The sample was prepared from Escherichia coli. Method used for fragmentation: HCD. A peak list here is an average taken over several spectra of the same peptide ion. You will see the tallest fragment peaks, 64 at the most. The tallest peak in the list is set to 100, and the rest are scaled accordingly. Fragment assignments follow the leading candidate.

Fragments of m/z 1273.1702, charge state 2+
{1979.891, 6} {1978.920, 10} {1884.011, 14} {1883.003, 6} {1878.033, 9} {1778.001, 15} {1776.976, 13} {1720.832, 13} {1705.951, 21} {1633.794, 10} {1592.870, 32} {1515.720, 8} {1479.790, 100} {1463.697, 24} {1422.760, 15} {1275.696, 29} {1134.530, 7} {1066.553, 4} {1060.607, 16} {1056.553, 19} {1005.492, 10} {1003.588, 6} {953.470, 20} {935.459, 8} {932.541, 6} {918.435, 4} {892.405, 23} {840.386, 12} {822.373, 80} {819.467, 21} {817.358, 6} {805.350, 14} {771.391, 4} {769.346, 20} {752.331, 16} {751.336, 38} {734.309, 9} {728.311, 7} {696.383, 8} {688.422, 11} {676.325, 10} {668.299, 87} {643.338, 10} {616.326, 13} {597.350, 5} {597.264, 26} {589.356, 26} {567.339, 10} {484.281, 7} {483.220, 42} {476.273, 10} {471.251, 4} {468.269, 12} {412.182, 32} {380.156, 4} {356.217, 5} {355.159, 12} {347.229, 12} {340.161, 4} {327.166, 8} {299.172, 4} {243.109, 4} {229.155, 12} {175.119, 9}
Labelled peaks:
347.229  y3
476.273  y4
589.356  y5
688.422  y6
819.467  y7
932.541  y8
1003.588  y9
1060.607  y10
1275.696  y12
1422.760  y13
1479.790  y14
1592.870  y15
1705.951  y16
1776.976  y17
1878.033  y18
355.159  b4
412.182  b5
483.220  b6
597.264  b7
668.299  b8
769.346  b9
840.386  b10
953.470  b11
1066.553  b12
751.336  b9-H2O
752.331  b9-NH3
822.373  b10-H2O
935.459  b11-H2O
327.166  a4
243.109  int GAN
1778.001  y17 isotope
First choice: Q[-17.0265]SGVGANATALIGFSQGAIMVLESIK
Reliability: 99%
Other candidates: none found
Molecular formula: C112H185N29O36S
Intensity explained: 71%
Taxon: Escherichia coli